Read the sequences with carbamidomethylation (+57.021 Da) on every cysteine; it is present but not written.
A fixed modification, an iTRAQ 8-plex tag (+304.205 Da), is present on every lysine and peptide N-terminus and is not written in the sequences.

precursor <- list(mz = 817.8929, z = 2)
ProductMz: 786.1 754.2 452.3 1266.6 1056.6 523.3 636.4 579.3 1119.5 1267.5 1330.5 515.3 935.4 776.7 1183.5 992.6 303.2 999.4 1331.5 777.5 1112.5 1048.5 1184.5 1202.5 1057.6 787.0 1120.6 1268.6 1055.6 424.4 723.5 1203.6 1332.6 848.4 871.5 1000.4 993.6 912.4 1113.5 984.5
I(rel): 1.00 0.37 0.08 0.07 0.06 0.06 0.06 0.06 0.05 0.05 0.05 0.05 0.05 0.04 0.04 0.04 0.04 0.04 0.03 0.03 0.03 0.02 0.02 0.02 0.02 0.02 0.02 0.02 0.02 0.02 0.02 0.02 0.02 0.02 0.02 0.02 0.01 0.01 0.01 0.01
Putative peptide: FALSAM[Oxidation]DM[Oxidation]EQR [firm, 99%]
Modifications: oxidation on M6 and oxidation on M8; Molecular formula: C61[13C]7H111N18[15N]O23S2; Calculated mass: 1633.7747 Da; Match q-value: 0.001; Protein: Glutaminase kidney isoform, mitochondrial (Gls, P13264); Position in protein: 577-587; Precursor neutral mass: 1633.771 Da; Residues the ladder does not order: S4-D7, M8-E9, Q10-R11
Fragment ions: y2 303.2; b1 452.3; b2 523.3; y4 579.3; b3 636.4; b5-NH3 777.5; y8 999.4; y8 M+1 1000.4; b7 1056.6; b7 M+1 1057.6; y9 1112.5; y9 M+1 1113.5; y10 1183.5; y10 M+1 1184.5

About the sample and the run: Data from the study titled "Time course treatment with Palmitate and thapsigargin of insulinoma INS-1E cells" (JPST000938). Source species: Rattus rattus. Conditions of this sample: material: INS-1E insulinoma cells; strain: INS-1E. Enzymatic digestion was performed using trypsin. Data were collected with CID fragmentation on LTQ Orbitrap Velos. Fragment tolerance: 0.5 m/z.